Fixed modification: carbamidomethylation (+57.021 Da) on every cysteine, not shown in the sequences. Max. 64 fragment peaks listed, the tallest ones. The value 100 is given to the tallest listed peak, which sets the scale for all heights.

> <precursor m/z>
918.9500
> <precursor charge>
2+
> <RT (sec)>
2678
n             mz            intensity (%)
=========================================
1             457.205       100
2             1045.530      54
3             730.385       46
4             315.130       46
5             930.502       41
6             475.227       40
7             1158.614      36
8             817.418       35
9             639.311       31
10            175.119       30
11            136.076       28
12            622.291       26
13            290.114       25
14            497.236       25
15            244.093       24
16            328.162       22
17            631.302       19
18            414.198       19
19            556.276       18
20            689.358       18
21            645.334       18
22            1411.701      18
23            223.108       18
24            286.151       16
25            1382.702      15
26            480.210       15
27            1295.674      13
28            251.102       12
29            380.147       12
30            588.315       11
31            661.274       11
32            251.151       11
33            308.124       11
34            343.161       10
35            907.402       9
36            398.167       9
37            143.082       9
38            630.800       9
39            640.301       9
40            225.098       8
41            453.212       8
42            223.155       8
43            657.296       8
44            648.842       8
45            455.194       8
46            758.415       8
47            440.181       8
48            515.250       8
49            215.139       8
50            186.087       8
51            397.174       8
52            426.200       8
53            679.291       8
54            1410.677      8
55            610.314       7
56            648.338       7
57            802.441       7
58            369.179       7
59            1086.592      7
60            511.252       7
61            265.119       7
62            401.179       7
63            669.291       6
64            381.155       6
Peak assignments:
136.076: Y immonium
175.119: y_1
290.114: b_2-H2O
308.124: b_2
453.212: internal SHLD
455.194: b_3
457.205: internal PGSSQ
556.276: internal PGSSQV
622.291: b_11-H2O 2+
631.302: b_11 2+
648.338: y_12 2+
648.842: y_12 2+ isotope
661.274: b_5-H2O
679.291: b_5
730.385: y_7
817.418: y_8
907.402: b_7
930.502: y_9
1045.530: y_10
1158.614: y_11
1295.674: y_12
1382.702: y_13
Hits:
1. [+43.0058]-TYFSHLDLSPGSSQVR (prob. 0.99)
Chemical formula: C80H121N23O27
Calculated monoisotopic mass: 1835.8802 Da
Matched intensity: 50%
Bond coverage: 10 of 15
Order not fixed by the main ion series: T1-Y2, P10-G11, S12-V15

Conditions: The sample comes from Homo sapiens. Experimental condition: material: lung tissue; clinical group: adjacent non-tumor lung; method: label-free LC-MS/MS, Q Exactive, basic reversed-phase fractionation; fraction: bRPLC fraction 01. Digestion protease: trypsin. Method used for fragmentation: HCD.